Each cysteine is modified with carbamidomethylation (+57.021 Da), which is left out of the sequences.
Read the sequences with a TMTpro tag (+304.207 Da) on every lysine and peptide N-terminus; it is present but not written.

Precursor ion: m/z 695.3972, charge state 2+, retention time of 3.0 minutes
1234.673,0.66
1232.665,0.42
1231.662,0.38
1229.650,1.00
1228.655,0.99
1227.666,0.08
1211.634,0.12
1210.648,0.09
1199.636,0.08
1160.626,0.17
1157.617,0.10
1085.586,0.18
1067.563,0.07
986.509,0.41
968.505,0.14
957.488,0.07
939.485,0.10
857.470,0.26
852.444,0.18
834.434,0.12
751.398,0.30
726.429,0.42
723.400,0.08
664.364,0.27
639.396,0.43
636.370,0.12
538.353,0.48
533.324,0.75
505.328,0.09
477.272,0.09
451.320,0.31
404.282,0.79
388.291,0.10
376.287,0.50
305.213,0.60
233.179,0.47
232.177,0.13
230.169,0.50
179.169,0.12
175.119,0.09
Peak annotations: 451.320 (y1), 538.353 (y2), 639.396 (y3), 726.429 (y4), 857.470 (y5), 986.509 (y6), 404.282 (b1), 533.324 (b2), 664.364 (b3), 751.398 (b4), 852.444 (b5), 968.505 (y6-18), 834.434 (b5-18), 376.287 (a1), 505.328 (a2), 636.370 (a3), 723.400 (a4), 305.213 (whole tag)
Interpretation: VEMSTSK - 99%
Precursor error: -2.3 ppm
Intensity explained: 51%
Bond coverage: 6 of 6
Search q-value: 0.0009
Precursor neutral mass: 1388.780 Da
Specificity: one end was not made by the enzyme
Order taken from the database: none

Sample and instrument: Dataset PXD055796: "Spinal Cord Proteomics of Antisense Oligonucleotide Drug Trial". Material from Homo sapiens was analysed. Experimental condition: run type: fraction series; material: spinal cord tissue; extract: high-pH reversed-phase peptide fraction; fraction: 86. Proteolysis was carried out with trypsin. Instrument: Orbitrap Astral, HCD.